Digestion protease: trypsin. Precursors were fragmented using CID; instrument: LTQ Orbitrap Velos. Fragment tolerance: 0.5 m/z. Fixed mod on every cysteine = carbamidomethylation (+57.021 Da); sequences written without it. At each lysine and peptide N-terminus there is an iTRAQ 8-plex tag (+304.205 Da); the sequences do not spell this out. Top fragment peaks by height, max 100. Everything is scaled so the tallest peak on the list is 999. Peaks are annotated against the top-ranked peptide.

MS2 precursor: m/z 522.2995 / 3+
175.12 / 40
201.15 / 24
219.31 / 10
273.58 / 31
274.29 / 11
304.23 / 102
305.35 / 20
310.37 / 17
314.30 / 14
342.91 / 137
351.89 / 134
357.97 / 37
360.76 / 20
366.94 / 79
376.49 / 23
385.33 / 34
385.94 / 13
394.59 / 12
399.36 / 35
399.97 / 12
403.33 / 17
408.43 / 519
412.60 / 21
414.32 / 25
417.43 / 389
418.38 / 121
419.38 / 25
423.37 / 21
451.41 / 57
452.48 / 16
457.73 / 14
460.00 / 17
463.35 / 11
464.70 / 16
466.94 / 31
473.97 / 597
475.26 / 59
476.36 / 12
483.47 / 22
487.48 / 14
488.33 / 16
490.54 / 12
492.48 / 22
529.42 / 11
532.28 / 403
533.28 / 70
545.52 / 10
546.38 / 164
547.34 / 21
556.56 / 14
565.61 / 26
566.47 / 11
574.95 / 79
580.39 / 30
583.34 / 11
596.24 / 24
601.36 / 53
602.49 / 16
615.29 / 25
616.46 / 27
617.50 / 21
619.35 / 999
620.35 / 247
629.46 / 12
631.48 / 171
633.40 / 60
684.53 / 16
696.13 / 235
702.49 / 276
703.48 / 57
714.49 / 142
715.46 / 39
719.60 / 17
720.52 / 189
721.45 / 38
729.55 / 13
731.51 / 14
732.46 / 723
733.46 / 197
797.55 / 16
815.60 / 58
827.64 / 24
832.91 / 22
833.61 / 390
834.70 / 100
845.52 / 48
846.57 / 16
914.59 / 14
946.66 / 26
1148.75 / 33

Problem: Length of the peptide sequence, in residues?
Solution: Peptide length = 12 residues.

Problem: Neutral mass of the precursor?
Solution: The calculation (m/z − 1.00728) × 3 returns 1563.877 Da.

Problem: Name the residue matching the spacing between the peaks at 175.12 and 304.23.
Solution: The two peaks differ by 129.11; this matches glutamate (E), residue mass 129.04.

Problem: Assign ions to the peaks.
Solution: y1 = 175.12, y2 = 304.23, y4 = 532.28, y5 = 619.35, y6 = 732.46, y6++ = 366.94, y7 = 845.52, y7++ = 423.37, y8++ = 466.94, b2 = 475.26, b3 = 546.38, b4 = 633.40, b5 = 720.52, b6 = 833.61, b7 = 946.66, b7++ = 473.97, b9 = 1148.75, b10++ = 631.48, b11++ = 696.13, y3-H2O = 399.36, y5-H2O = 601.36, y6-H2O = 714.49, y7-H2O++ = 414.32, b5-H2O = 702.49, b6-H2O = 815.60, b6-H2O++ = 408.43, b6++ or y3 = 417.43, b2 M+1 = 476.36, y4 M+1 = 533.28, b3 M+1 = 547.34, y5-H2O M+1 = 602.49, y5 M+1 = 620.35, b5-H2O M+1 = 703.48, b5 M+1 = 721.45, y6 M+1 = 733.46, b6 M+1 = 834.70, y7 M+1 = 846.57

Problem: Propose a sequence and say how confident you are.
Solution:
1. IGASSLLSDIER, 99%

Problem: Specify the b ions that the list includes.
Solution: b2, b3, b4, b5, b6, b7, b9, b10 and b11.

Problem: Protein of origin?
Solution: deoxyribose-phosphate aldolase (Dera, F1M1H0, Rattus norvegicus), residues 288 to 299; it is shared, with other genes numbering 1.

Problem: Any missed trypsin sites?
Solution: No missed sites.

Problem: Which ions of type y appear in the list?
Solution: y1, y2, y4, y5, y6, y7 and y8.